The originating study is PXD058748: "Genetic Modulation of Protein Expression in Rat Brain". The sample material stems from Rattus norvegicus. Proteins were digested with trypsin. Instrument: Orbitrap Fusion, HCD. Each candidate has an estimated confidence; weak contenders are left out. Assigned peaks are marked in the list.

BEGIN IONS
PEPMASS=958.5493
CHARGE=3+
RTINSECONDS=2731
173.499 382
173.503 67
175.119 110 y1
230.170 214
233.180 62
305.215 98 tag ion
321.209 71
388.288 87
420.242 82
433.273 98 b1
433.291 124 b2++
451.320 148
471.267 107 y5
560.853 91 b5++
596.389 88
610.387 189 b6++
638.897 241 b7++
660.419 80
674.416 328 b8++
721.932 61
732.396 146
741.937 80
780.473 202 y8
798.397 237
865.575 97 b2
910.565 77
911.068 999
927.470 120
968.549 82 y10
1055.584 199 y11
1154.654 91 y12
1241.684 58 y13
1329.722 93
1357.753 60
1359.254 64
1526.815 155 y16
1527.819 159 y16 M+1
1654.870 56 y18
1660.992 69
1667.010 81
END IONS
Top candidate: [TMTpro]-QK[TMTpro]PTGVGAPTSSVSSTPLVGPAAR
How sure: 99%
Modifications: a TMTpro tag on the N-terminus and a TMTpro tag on K2 | Molecular formula: C113[13C]14H215N31[15N]4O39 | Monoisotopic mass: 2872.6268 Da | Precursor mass error: -0.2 ppm | Bonds covered: 13 of 23 | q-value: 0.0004 | Organism: Rattus norvegicus | Stretches of unproven order: P3-G5, P9-S11, S15-T16, P17-V19, G20-A23